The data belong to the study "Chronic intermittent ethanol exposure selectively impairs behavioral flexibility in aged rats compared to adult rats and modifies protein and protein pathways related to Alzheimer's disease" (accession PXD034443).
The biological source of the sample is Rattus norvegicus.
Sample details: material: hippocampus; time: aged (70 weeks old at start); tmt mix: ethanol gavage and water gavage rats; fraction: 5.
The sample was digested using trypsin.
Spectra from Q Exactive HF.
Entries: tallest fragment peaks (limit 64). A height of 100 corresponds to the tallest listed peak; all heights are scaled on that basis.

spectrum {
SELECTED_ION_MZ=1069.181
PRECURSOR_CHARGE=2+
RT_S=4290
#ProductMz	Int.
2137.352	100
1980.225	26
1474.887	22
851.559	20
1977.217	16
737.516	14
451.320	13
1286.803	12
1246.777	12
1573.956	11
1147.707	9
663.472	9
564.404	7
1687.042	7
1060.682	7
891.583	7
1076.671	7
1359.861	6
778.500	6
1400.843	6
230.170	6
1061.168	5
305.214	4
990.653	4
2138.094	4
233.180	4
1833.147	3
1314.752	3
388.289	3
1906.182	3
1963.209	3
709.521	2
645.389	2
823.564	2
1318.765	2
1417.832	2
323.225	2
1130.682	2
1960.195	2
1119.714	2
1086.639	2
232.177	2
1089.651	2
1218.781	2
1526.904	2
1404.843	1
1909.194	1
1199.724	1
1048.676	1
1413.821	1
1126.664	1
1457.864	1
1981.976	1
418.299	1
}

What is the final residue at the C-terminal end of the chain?
Lysine, i.e. K.

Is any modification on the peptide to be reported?
The answer is yes: a TMTpro tag on the N-terminus, a TMTpro tag on K1 and a TMTpro tag on K11.

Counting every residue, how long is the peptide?
It has 11 residues.

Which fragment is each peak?
451.32 = y1 | 564.40 = y2 | 663.47 = y3 | 778.50 = y4 | 891.58 = y5 | 990.65 = y6 | 1286.80 = y9 | 1400.84 = y10 | 737.52 = b1 | 851.56 = b2 | 1076.67 = b4 | 1147.71 = b5 | 1246.78 = b6 | 1359.86 = b7 | 1474.89 = b8 | 1573.96 = b9 | 1687.04 = b10 | 1130.68 = b5-17 | 1457.86 = b8-17 | 709.52 = a1 | 823.56 = a2 | 1048.68 = a4 | 1119.71 = a5 | 1218.78 = a6 | 2137.35 = precursor | 305.21 = whole tag

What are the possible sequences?
[TMTpro]-K[TMTpro]NPQAVLDVLK[TMTpro] (0.99)

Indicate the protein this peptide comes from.
Serine/threonine-protein kinase PAK 2 (Pak2, Q64303), residues 118 to 128; number of other genes with the same peptide: 1.

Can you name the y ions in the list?
y1, y2, y3, y4, y5, y6, y9 and y10.